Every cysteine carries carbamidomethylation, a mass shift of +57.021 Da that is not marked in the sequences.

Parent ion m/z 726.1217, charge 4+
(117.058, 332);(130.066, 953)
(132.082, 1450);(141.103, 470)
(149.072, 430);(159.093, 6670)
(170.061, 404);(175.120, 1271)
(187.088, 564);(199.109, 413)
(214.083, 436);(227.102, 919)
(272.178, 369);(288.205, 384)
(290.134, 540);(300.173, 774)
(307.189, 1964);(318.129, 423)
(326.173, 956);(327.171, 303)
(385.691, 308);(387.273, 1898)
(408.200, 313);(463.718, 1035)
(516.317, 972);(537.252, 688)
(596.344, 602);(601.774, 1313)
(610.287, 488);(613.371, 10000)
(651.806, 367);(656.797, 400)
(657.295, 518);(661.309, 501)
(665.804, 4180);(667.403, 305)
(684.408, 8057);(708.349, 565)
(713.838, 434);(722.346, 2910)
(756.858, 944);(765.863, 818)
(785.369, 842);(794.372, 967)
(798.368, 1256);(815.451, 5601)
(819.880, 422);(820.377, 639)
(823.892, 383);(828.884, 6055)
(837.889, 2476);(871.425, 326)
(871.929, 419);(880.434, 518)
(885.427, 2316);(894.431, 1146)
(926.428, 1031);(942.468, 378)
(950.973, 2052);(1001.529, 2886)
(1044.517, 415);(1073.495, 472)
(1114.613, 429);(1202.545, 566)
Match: SRWSGSHQFEQLSGSILWMAPEVIR (very high)
PTMs: none
Formula: C130H197N37O37S
Mass error: +6.4 ppm
Cleavages seen: 19 of 24
Taxon: Homo sapiens
Observed mass: 2900.458 Da
Residues the ladder does not order: S1-S6
Marked peaks:
(117.058, 332) [unknown];(130.066, 953) [unknown]
(132.082, 1450) [unknown];(141.103, 470) [unknown]
(149.072, 430) [unknown];(159.093, 6670) [W immonium]
(170.061, 404) [unknown];(175.120, 1271) [y1]
(187.088, 564) [unknown];(199.109, 413) [internal-PE-28]
(214.083, 436) [unknown];(227.102, 919) [internal-PE]
(272.178, 369) [internal-LW-28];(288.205, 384) [y2]
(290.134, 540) [internal-WM-28];(300.173, 774) [internal-LW]
(307.189, 1964) [y5^2];(318.129, 423) [internal-WM]
(326.173, 956) [internal-PEV];(327.171, 303) [unknown]
(385.691, 308) [unknown];(387.273, 1898) [y3]
(408.200, 313) [unknown];(463.718, 1035) [b8^2]
(516.317, 972) [y4];(537.252, 688) [b9^2]
(596.344, 602) [y5-17];(601.774, 1313) [b10^2]
(610.287, 488) [unknown];(613.371, 10000) [y5]
(651.806, 367) [unknown];(656.797, 400) [b11-18^2]
(657.295, 518) [b11-17^2];(661.309, 501) [b6]
(665.804, 4180) [b11^2];(667.403, 305) [unknown]
(684.408, 8057) [y6];(708.349, 565) [unknown]
(713.838, 434) [b12-17^2];(722.346, 2910) [b12^2]
(756.858, 944) [b13-18^2];(765.863, 818) [b13^2]
(785.369, 842) [b14-18^2];(794.372, 967) [b14^2]
(798.368, 1256) [b7];(815.451, 5601) [y7]
(819.880, 422) [unknown];(820.377, 639) [unknown]
(823.892, 383) [unknown];(828.884, 6055) [b15-18^2]
(837.889, 2476) [b15^2];(871.425, 326) [unknown]
(871.929, 419) [unknown];(880.434, 518) [unknown]
(885.427, 2316) [b16-18^2];(894.431, 1146) [b16^2]
(926.428, 1031) [b8];(942.468, 378) [b17-17^2]
(950.973, 2052) [b17^2];(1001.529, 2886) [y8]
(1044.517, 415) [unknown];(1073.495, 472) [b9]
(1114.613, 429) [y9];(1202.545, 566) [b10]

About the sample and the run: The sample material stems from Homo sapiens. Protease: trypsin. Peptide fragmentation: HCD.